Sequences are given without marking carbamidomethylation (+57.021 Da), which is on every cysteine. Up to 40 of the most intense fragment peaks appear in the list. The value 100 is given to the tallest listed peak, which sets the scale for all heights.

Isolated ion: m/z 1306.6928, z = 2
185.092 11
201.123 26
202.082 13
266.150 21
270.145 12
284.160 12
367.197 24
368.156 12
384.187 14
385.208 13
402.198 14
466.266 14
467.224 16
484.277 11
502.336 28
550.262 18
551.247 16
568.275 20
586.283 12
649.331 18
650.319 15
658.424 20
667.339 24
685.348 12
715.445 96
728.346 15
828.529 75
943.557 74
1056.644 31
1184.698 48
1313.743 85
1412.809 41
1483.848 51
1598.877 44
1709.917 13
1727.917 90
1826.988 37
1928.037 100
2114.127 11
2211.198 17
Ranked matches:
1. TVSNPSVTVEDAVEQIDIGGVTLLR (confidence 99%)
Modifications: none; Calculated mass: 2611.3705 Da; Precursor mass error: +0.2 ppm; Matched intensity: 88%; Bond coverage: 18 of 24; Protein: Bifunctional purine biosynthesis protein ATIC (ATIC, A0A671X2J0); Location: 118-142; Species: Sparus aurata; Observed mass: 2611.371 Da; Residues whose order the peaks leave open: T1-V2, S3-N4, G20-V21, T22-R25
Interpreted peaks: {"185.092": "PS internal", "201.123": "b2", "202.082": "SN internal", "266.150": "PSV-H2O internal", "270.145": "b3-H2O", "284.160": "PSV internal", "384.187": "b4-H2O", "385.208": "PSVT internal", "402.198": "b4", "484.277": "PSVTV internal", "502.336": "y4", "568.275": "b6-H2O", "586.283": "b6", "658.424": "y6", "667.339": "b7-H2O", "685.348": "b7", "715.445": "y7", "828.529": "y8", "943.557": "y9", "1056.644": "y10", "1184.698": "y11", "1313.743": "y12", "1412.809": "y13", "1483.848": "y14", "1598.877": "y15", "1709.917": "y16-H2O", "1727.917": "y16", "1826.988": "y17", "1928.037": "y18", "2114.127": "y20", "2211.198": "y21"}

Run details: Taxon: Sparus aurata. Recorded for this sample: material: liver; trial: overcrowding; time: 54 days. Digestion of the proteins employed trypsin. For these measurements the instrument was Q Exactive.